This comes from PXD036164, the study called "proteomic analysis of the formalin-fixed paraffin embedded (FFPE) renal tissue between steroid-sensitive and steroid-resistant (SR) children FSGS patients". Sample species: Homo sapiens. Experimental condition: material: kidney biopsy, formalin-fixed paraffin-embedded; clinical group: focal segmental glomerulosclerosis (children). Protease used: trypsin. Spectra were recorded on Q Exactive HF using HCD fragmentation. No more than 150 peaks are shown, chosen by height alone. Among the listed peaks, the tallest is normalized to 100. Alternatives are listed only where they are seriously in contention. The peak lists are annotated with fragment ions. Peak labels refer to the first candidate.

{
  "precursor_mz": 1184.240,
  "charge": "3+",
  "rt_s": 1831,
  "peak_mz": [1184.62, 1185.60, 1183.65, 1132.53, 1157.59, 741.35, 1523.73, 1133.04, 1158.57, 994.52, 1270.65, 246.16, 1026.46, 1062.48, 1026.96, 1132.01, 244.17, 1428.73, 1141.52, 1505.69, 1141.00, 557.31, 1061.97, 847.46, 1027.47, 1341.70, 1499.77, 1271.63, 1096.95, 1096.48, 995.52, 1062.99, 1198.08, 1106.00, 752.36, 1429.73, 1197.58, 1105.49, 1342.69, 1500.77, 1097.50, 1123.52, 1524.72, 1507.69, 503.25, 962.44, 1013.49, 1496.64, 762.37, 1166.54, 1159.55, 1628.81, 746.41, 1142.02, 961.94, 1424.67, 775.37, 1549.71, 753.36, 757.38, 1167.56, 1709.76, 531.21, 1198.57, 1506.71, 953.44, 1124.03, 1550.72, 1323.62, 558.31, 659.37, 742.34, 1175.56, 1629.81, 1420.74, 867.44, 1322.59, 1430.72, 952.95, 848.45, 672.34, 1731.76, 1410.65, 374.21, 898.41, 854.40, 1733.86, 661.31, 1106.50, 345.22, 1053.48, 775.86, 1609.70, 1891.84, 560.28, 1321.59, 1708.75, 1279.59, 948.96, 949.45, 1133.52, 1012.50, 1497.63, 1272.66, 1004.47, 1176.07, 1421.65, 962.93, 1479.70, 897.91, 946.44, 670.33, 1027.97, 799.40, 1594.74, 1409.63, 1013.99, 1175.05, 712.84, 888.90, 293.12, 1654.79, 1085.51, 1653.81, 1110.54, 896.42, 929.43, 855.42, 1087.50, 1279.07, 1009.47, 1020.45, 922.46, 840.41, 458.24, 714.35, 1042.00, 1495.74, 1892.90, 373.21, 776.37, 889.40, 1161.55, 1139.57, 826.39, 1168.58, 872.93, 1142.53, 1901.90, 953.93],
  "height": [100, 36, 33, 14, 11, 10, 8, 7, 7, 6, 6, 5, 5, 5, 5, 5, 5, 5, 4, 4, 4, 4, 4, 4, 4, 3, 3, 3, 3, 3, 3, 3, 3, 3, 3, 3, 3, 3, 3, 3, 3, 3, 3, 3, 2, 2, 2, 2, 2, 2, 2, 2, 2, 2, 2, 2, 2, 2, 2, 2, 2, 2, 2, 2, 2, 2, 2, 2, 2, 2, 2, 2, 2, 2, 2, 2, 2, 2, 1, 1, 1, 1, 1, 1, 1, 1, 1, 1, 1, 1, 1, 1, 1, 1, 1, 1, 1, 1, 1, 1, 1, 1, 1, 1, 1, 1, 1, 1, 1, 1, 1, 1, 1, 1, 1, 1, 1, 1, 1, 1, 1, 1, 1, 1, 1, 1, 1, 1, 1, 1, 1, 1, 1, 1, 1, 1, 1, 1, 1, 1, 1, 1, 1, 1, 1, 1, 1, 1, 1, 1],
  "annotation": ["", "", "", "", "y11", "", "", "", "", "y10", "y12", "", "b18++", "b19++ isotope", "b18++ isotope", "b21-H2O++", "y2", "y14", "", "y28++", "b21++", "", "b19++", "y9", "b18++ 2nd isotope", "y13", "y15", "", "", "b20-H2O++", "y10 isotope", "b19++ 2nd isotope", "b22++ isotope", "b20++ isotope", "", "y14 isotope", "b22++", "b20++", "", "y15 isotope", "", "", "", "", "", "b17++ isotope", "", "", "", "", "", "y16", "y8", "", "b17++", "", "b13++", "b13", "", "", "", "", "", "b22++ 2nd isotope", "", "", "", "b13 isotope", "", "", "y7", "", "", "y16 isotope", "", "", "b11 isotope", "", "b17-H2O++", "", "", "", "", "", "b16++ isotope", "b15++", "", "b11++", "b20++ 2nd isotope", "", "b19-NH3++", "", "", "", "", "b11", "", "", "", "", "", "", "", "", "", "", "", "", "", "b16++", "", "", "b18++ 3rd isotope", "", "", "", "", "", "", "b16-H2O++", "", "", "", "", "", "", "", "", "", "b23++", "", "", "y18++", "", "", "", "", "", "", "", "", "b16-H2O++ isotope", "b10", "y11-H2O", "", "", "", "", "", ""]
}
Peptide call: LLNEASTTHH(+57.02)C(+57.02)VETGSQEASAIYFTSGTSGLPK, unlikely; or LLNEASTTH(+57.02)HC(+57.02)VETGSQEASAIYFTSGTSGLPK, unlikely
The doubt is over which residue is modified.
Precursor neutral mass: 3549.698 Da